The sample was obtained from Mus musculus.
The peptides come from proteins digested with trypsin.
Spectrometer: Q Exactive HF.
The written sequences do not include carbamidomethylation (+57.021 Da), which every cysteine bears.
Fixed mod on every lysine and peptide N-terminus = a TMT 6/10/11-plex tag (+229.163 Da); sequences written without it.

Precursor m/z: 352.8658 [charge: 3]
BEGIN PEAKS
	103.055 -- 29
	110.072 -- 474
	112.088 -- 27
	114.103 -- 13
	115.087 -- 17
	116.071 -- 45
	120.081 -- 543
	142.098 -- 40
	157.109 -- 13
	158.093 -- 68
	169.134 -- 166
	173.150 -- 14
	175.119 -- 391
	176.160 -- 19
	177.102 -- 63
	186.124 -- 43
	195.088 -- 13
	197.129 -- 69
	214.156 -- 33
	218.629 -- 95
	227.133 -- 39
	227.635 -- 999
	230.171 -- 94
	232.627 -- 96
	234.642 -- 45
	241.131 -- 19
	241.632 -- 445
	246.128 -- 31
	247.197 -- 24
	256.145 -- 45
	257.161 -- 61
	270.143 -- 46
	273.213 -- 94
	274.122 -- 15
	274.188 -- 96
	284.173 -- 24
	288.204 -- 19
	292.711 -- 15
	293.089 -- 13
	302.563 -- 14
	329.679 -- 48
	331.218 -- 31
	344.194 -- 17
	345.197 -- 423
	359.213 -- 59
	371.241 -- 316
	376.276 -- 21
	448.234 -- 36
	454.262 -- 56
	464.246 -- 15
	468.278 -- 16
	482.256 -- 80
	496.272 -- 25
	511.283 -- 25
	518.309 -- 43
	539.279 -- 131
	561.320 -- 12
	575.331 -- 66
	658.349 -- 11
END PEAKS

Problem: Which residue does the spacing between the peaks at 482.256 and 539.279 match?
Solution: The gap comes to 57.023. The residue that fits is glycine (G), residue mass 57.021.

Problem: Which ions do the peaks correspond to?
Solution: 110.072 Imm-H; 112.088 Imm-R-NH3; 120.081 Imm-F; 157.109 y1-H2O; 158.093 y1-NH3; 169.134 PV-CO internal; 175.119 y1; 186.124 y3^2; 195.088 HG internal; 197.129 PV internal; 230.171 tag ion; 232.627 b2-H2O^2; 241.632 b2^2; 257.161 y2-NH3; 270.143 b3^2; 274.188 y2; 345.197 b1; 371.241 y3; 454.262 a2; 464.246 b2-H2O; 482.256 b2; 511.283 a3; 518.309 y4; 539.279 b3; 575.331 y5

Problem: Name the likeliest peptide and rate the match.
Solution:
* DHGFPVR	99%

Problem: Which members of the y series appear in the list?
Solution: y1, y2, y3, y4 and y5.

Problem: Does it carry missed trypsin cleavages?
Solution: It has none.

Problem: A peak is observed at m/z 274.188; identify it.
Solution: Ion y2 is the peak at m/z 274.188: the last 2 residues (VR), charge 1+.

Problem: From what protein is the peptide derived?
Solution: Sulfite oxidase, mitochondrial (Suox, Q8R086), residues 361 to 367.